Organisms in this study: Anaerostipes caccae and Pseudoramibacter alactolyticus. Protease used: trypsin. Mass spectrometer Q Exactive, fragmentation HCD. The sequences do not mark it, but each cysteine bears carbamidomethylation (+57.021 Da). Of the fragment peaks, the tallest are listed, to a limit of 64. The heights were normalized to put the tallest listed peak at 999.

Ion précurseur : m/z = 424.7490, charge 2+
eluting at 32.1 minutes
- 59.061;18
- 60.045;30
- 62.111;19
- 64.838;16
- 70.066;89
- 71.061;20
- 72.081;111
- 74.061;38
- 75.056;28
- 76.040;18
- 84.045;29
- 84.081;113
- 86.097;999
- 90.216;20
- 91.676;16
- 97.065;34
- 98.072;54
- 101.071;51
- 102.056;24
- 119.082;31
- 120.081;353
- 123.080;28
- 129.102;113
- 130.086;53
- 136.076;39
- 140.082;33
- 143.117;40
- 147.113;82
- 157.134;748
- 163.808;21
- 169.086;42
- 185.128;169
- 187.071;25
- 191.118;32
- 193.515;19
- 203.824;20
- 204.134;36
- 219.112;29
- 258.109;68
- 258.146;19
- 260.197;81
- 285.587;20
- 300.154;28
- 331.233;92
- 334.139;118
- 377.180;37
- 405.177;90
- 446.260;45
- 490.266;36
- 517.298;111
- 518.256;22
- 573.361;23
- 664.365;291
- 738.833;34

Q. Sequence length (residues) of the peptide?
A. The peptide is 8 residues long.

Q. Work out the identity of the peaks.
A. 84.08 is K-NH3 immonium | 86.10 is L/I immonium | 120.08 is F immonium | 129.10 is y(1)-H2O | 130.09 is y(1)-NH3 | 147.11 is y(1) | 157.13 is a(2) | 185.13 is b(2) | 187.07 is int(AD) | 191.12 is int(FA-CO) | 219.11 is int(FA) | 258.11 is int(ADA) | 260.20 is y(2) | 300.15 is int(DAL) | 331.23 is y(3) | 334.14 is int(FAD) | 405.18 is int(FADA) | 446.26 is y(4) | 490.27 is a(5) | 517.30 is y(5) | 518.26 is b(5) | 664.37 is y(6)

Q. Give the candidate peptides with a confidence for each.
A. ALFADALK
How sure: 99%